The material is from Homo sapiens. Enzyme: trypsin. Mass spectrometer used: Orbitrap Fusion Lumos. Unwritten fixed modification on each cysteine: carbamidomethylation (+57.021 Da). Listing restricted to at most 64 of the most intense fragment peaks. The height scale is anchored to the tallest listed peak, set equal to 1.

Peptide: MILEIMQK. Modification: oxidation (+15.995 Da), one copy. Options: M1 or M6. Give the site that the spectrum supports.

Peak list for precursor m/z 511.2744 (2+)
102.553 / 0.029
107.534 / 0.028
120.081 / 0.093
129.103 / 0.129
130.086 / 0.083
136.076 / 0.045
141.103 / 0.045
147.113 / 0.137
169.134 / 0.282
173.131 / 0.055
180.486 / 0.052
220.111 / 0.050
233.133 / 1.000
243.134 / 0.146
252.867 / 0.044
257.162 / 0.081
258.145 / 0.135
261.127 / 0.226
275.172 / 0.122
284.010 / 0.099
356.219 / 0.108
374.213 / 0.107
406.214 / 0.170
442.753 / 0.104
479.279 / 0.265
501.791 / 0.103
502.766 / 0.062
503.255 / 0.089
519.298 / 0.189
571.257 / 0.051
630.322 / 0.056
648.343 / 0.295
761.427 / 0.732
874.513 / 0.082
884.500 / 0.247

On the basis of b2 at 261.127, y5 at 648.343 and y6 at 761.427, the site that fits is M1, not M6. The location is M1: M[Oxidation]ILEIMQK.

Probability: 99%
Ion assignments: {"y1": 147.11, "y2": 275.17, "y3": 406.21, "y4": 519.30, "y5": 648.34, "y6": 761.43, "y7": 874.51, "b2": 261.13, "b3": 374.21, "b4": 503.26, "y1-H2O": 129.10, "y1-NH3": 130.09, "y2-H2O": 257.16, "y2-NH3": 258.15, "a2": 233.13, "parent-CH4SO++": 479.28, "parent-NH3++": 502.77, "internal LE": 243.13, "internal ILE": 356.22}